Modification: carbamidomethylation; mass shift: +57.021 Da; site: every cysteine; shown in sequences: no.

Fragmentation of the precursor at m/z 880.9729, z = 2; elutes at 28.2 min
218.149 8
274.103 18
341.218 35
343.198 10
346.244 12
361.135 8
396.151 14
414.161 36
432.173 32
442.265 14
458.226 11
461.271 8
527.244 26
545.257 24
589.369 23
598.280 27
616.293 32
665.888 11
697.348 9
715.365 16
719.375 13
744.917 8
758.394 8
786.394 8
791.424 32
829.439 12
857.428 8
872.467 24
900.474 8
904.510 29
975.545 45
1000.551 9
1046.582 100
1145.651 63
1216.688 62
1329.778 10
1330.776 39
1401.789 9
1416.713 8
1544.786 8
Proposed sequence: SADSALAVAAISDKDKAK [0.99]
PTMs: none | Calculated mass: 1759.9316 Da | Explained intensity: 75% | Order not shown by the fragments: S1-D3, S12-D13, A17-K18
Peaks accounted for: y10 at 1046.582 | y11 at 1145.651 | y12 at 1216.688 | y9 at 975.545 | b5-H2O at 414.161 | b7 at 616.293 | b5 at 432.173 | y7 at 791.424 | y8 at 904.510 | b7-H2O at 598.280 | b6-H2O at 527.244 | b6 at 545.257 | y5 at 589.369 | b3 at 274.103 | b8 at 715.365 | a10 at 829.439 | y3 at 346.244 | SALA internal at 343.198 | y13 at 1329.778 | b8-H2O at 697.348 | y4 at 461.271 | b10 at 857.428 | y2 at 218.149 | b9 at 786.394 | b4 at 361.135

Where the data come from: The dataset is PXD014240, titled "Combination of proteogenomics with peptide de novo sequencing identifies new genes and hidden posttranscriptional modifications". This sample is of Sordaria macrospora origin. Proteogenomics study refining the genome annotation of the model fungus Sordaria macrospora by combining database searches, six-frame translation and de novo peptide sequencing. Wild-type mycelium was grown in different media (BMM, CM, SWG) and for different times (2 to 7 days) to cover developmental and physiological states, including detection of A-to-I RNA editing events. The sample: strain: R19027 (wild type); genotype: wild type; genome: PRJNA391581; material: mycelium; time: 7 days; medium: BMM liquid medium; method: trypsin digestion, pH 8. Proteins were cut into peptides with trypsin.